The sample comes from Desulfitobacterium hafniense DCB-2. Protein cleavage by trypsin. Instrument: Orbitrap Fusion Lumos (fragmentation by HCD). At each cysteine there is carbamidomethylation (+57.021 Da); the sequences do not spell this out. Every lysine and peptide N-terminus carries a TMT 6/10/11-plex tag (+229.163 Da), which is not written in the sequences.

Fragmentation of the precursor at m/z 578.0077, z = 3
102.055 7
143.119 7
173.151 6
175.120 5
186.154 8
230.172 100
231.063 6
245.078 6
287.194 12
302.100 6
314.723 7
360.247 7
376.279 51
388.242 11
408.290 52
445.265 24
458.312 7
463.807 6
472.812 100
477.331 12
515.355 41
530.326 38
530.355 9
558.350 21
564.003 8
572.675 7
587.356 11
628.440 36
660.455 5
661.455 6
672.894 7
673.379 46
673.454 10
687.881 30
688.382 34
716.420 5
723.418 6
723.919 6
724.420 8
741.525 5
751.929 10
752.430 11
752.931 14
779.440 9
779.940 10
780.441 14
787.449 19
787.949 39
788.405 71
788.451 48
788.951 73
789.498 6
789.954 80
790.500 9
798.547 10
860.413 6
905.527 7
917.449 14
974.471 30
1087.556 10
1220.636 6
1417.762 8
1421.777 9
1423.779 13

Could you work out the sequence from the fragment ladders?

Precursor record: m/z 578.0077 | charge 3+ | neutral mass 1731.001 Da.

The b-ion series, read from the N-terminus, with a start of 1.007 (one proton):
b1 287.194: +286.187 = G with the terminal +229.16
b2 388.242: +101.048 = T
b3 445.265: +57.023 = G
b4 558.350: +113.085 = L/I
b5 673.379: +115.029 = D
b6 788.405: +115.026 = D
b7 917.449: +129.044 = E
b8 974.471: +57.022 = G
b9 1087.556: +113.085 = L/I
Step from the final b ion to the whole peptide (MH+ - H2O): 626.44 = residues not identified by this step

Reading, N- to C-terminus: GTGLDDEGL[gap 626.44] (unresolved stretches are given as masses). Each L may be isoleucine.

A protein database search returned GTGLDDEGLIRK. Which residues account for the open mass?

- IRK[TMT6plex]: calculated 626.443, observed 626.44
The whole peptide comes to 1730.993 Da, against 1731.001 measured.

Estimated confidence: 0.99
Fragment assignments:
- immonium E, 102.06
- cleaved tag, 230.17
- internal DD, 231.06
- internal DE, 245.08
- b1, 287.19
- internal DEG, 302.10
- y3-NH3²⁺, 314.72
- a2, 360.25
- y1, 376.28
- b2, 388.24
- y5²⁺, 408.29
- b3, 445.27
- y6-H2O²⁺, 463.81
- y6²⁺, 472.81
- y2-NH3, 515.36
- y7²⁺, 530.33
- a4, 530.36
- b4, 558.35
- y3-NH3, 628.44
- y10²⁺, 672.89
- b5, 673.38
- y11²⁺, 723.42
- y11²⁺ iso1, 723.92
- y11²⁺ iso2, 724.42
- y4-NH3, 741.53
- b6, 788.41
- y5-NH3, 798.55
- b7, 917.45
- b8, 974.47
- b9, 1087.56